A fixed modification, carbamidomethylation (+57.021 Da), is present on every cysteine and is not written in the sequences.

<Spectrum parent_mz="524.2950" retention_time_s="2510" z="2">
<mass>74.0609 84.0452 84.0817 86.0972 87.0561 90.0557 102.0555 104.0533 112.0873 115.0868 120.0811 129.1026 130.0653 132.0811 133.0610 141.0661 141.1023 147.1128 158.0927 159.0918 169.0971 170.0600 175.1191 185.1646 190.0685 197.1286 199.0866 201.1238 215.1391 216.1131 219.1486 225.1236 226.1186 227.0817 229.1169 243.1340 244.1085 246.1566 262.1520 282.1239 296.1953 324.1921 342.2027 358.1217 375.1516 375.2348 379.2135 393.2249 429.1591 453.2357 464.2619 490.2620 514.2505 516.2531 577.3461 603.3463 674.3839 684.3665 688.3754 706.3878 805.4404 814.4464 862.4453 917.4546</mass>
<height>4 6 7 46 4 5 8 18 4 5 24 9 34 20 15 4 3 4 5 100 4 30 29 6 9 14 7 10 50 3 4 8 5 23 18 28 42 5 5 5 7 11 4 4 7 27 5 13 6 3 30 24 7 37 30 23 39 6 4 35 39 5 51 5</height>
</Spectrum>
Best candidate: ELVEIAFAR
Reliability: confident
Lower-ranked matches: none
Theoretical neutral mass: 1046.5760 Da | Explained intensity: 33% | Bond coverage: 7 of 8 | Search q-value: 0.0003 | Observed mass: 1046.575 Da
Ion assignments:
  84.0452 imm E-H2O
  86.0972 imm L/I
  102.0555 a1
  112.0873 imm R-NH3
  120.0811 imm F
  158.0927 y1-NH3
  175.1191 y1
  215.1391 a2
  225.1236 b2-H2O
  243.1340 b2
  246.1566 y2
  324.1921 b3-H2O
  342.2027 b3
  393.2249 y3
  453.2357 b4-H2O
  464.2619 y4
  577.3461 y5
  688.3754 y6-H2O
  706.3878 y6
Likely also present: WGMAIDLSR (2+, m/z 524.77): b2 244.1085, y2 262.1520, b3 375.1516, y3 375.2348, y4 490.2620, y5 603.3463, y6 674.3839, y8 862.4453

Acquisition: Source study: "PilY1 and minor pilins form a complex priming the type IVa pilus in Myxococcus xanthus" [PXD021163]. The sample originates from Myxococcus xanthus DK 1622. Recorded for this sample: strain: DK1622 derivative. The proteins had been digested by trypsin. What were the spectra measured on? Q Exactive.